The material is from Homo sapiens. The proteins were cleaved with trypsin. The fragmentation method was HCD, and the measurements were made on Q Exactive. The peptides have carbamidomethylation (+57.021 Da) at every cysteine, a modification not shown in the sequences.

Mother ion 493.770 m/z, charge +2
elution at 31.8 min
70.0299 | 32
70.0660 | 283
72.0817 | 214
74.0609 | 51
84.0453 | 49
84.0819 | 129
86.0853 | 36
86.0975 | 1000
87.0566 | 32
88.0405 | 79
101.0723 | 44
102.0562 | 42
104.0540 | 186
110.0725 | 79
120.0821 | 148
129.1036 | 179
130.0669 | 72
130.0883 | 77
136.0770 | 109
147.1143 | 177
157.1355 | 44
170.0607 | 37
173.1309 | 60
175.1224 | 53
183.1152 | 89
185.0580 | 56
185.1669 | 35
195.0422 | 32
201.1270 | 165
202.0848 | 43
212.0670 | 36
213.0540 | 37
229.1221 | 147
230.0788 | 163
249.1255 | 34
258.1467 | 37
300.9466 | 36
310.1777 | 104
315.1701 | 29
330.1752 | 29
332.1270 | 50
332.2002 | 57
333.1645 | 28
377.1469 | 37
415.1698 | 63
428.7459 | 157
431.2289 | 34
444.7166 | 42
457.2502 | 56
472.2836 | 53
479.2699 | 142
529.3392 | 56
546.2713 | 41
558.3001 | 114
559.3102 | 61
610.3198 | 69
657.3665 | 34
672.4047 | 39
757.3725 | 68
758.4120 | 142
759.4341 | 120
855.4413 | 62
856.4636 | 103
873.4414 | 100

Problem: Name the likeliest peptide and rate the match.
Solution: LDTVTFYK
Probability correct: 0.99

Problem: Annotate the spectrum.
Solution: [(147.1143, "y1"), (310.1777, "y2"), (457.2502, "y3"), (558.3001, "y4"), (657.3665, "y5"), (758.4120, "y6"), (873.4414, "y7"), (229.1221, "b2"), (330.1752, "b3"), (129.1036, "y1-H2O"), (130.0883, "y1-NH3"), (855.4413, "y7-H2O"), (201.1270, "a2"), (249.1255, "int(TF)"), (72.0817, "imm V"), (74.0609, "imm T"), (84.0819, "imm K-NH3"), (86.0975, "imm L/I"), (88.0405, "imm D"), (120.0821, "imm F"), (136.0770, "imm Y")]

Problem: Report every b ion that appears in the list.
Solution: b2 and b3.